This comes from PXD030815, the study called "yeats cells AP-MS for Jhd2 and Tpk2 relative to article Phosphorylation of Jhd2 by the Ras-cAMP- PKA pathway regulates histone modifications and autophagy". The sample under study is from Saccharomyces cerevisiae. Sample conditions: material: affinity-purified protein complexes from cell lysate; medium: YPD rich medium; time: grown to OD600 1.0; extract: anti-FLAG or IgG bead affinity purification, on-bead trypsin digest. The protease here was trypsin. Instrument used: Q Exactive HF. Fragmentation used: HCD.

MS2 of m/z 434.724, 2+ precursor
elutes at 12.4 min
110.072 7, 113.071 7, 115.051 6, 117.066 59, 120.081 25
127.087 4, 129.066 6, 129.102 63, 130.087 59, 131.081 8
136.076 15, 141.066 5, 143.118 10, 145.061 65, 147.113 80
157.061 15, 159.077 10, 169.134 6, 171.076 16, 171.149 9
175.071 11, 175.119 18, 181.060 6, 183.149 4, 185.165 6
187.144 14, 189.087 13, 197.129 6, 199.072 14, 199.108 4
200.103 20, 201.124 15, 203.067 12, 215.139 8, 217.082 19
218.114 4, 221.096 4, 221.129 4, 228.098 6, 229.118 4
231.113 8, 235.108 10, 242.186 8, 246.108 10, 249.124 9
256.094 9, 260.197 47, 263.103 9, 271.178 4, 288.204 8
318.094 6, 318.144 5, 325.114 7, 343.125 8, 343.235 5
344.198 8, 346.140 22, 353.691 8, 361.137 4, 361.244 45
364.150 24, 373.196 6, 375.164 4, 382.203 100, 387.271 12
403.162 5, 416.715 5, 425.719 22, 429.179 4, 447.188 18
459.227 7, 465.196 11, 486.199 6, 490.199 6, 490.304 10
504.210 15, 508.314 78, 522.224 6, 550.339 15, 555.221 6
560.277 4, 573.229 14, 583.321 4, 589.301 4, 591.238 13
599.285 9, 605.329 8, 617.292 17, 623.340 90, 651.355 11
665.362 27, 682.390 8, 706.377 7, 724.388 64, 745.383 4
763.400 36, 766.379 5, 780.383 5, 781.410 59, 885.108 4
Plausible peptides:
1) STGDFTLK - 40%
2) STGDFLTK - 35%
Fragment assignments (first sequence): 147.11 -> y1, 260.20 -> y2, 361.24 -> y3, 508.31 -> y4, 623.34 -> y5, 781.41 -> y7, 189.09 -> b2, 246.11 -> b3, 361.14 -> b4, 129.10 -> y1-H2O, 130.09 -> y1-NH3, 242.19 -> y2-H2O, 343.24 -> y3-H2O, 490.30 -> y4-H2O, 605.33 -> y5-H2O, 763.40 -> y7-H2O, 382.20 -> y7-H2O(2+), 171.08 -> b2-H2O, 228.10 -> b3-H2O, 343.13 -> b4-H2O, 591.24 -> b6-H2O, 218.11 -> a3, 425.72 -> p-H2O(2+), 131.08 -> internal TG-CO, 141.07 -> internal TG-H2O, 159.08 -> internal TG, 187.14 -> internal TL-CO, 197.13 -> internal TL-H2O, 215.14 -> internal TL, 221.13 -> internal FT-CO, 231.11 -> internal FT-H2O, 235.11 -> internal DF-CO, 249.12 -> internal FT, 263.10 -> internal DF, 346.14 -> internal DFT-H2O, 364.15 -> internal DFT, 120.08 -> F immonium